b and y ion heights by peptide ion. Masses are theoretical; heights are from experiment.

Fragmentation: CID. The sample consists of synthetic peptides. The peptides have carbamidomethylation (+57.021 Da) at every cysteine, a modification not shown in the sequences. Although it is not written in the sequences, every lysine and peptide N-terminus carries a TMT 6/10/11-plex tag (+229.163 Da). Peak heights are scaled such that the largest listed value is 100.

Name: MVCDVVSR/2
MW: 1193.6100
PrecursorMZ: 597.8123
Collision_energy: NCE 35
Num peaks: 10
175.1190 3 y1+
262.1510 2 y2+
361.2194 13 y3+
460.2878 100 y4+
575.3148 4 y5+
620.3098 3 b3+
735.3454 99 y6+
834.4138 31 y7+
933.4735 16 b6+
1020.5056 11 b7+

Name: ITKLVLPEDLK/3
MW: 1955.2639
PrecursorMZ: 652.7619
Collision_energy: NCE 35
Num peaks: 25
343.2543 3 b1+
376.2757 6 y1+
401.2836 9 b3++
415.7447 6 y5++
444.3019 8 b2+
457.8256 32 b4++
472.2867 2 y6++
489.3598 27 y2+
507.3598 60 b5++
563.9019 100 b6++
604.3867 10 y3+
612.4282 1 b7++
676.9495 4 b8++
733.4293 6 y4+
734.4630 34 b9++
756.9919 2 y9++
791.0050 3 b10++
807.5157 11 y10++
830.4821 55 y5+
914.6439 1 b4+
943.5662 16 y6+
1013.7123 5 b5+
1042.6345 3 y7+
1126.7964 7 b6+
1155.7186 1 y8+

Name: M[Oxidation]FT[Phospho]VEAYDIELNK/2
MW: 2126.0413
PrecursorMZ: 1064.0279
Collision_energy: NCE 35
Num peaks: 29
376.2757 22 y1+
377.2056 16 b1+
490.3187 11 y2+
524.2740 12 b2+
562.3135 2 y7++
603.4027 30 y3+
662.3533 2 y9++
705.2880 9 b3+
711.8875 1 y10++
732.4453 21 y4+
802.3945 3 y11++
804.3564 11 b4+
845.5294 76 y5+
875.9287 21 y12++
933.3990 38 b5+
960.5563 69 y6+
1004.4362 28 b6+
1123.6196 37 y7+
1167.4995 16 b7+
1194.6567 61 y8+
1282.5264 30 b8+
1323.6993 85 y9+
1395.6105 9 b9+
1422.7678 100 y10+
1524.6531 9 b10+
1603.7817 2 y11+
1637.7372 4 b11+
1750.8502 4 y12+
1751.7800 9 b12+

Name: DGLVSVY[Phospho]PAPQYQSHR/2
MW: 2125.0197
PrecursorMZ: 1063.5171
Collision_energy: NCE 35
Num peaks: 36
345.1971 34 b1+
399.2099 4 y3+
402.2186 19 b2+
515.3027 48 b3+
527.2685 25 y4+
542.2701 5 y9++
614.3711 62 b4+
663.7850 5 y10++
690.3318 11 y5+
701.4031 27 b5+
713.3192 2 y11++
756.8352 7 y12++
800.4716 48 b6+
806.3694 5 y13++
818.3904 11 y6+
862.9114 7 y14++
891.4222 24 y15++
915.4431 53 y7+
976.4612 15 b15++
986.4802 19 y8+
1043.5012 46 b7+
1083.5330 100 y9+
1140.5540 7 b8+
1211.5911 28 b9+
1308.6438 8 b10+
1326.5626 67 y10+
1425.6311 13 y11+
1436.7024 10 b11+
1512.6631 63 y12+
1599.7657 15 b12+
1611.7316 10 y13+
1724.8156 3 y14+
1727.8243 7 b13+
1781.8370 32 y15+
1814.8563 3 b14+
1951.9153 9 b15+

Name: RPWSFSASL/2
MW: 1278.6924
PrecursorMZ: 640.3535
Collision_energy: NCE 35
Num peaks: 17
219.1339 7 y2+
378.7213 4 b4++
386.2713 15 b1+
452.2556 7 b5++
483.3241 5 b2+
495.7716 42 b6++
524.2715 3 y5+
531.2901 64 b7++
574.8062 100 b8++
611.3035 6 y6+
669.4034 3 b3+
756.4354 3 b4+
894.4356 9 y8+
903.5038 8 b5+
990.5359 8 b6+
1061.5730 14 b7+
1148.6050 4 b8+